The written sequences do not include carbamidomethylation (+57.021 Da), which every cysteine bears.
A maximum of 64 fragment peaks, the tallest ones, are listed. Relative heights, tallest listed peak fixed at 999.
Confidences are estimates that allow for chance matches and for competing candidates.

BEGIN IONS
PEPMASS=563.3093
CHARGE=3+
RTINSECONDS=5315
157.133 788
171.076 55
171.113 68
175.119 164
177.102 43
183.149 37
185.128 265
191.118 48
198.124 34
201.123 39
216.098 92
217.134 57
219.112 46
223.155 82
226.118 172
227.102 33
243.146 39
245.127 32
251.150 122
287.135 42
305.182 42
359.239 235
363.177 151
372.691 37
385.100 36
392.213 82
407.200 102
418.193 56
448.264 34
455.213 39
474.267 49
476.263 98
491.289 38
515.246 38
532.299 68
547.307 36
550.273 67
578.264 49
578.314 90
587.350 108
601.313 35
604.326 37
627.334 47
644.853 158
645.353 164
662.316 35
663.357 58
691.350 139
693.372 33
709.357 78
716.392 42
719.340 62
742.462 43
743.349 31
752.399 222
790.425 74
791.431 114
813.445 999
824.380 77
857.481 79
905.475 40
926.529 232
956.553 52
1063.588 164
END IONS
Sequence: ALSGAPQHLPELDLAR (99%)
Molecular formula: C74H122N22O23 | Error: +0.4 ppm | Intensity explained: 68% | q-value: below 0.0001 | Protein's organism: Ruegeria pomeroyi | Neutral mass: 1686.906 Da | Order taken from the database: A1-L2, S3-A5, P6-Q7, L14-A15
Peak annotations: 175.119 (y1+), 359.239 (y3+), 474.267 (y4+), 587.350 (y5+), 716.392 (y6+), 813.445 (y7+), 926.529 (y8+), 1063.588 (y9+), 532.299 (y9++), 644.853 (y11++), 752.399 (y14++), 185.128 (b2+), 372.691 (b8-H2O++), 157.133 (a2+), 198.124 (int(PQ-CO)), 201.123 (int(LS)), 216.098 (int(SGA)), 223.155 (int(HL-CO)), 226.118 (int(PQ)), 227.102 (int(PE)), 251.150 (int(HL)), 363.177 (int(PQH)), 455.213 (int(PELD)), 476.263 (int(PQHL)), 645.353 (y11++ 13C)
Probably mixed in: SKSDPFGFDMSVSSAK [z=3] - 305.182 (y3+), 392.213 (y4+), 418.193 (b4+), 515.246 (b5+), 578.314 (y6+), 662.316 (b6+), 709.357 (y7+), 719.340 (b7+), 824.380 (y8+)

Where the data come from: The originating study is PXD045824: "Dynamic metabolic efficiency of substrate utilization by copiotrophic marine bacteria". Species in the dataset: Alteromonas macleodii and Ruegeria pomeroyi DSS-3. Recorded for this sample: strain: DSS-3; material: cells; medium: acetate. The protease used was trypsin. Which instrument? Orbitrap Fusion.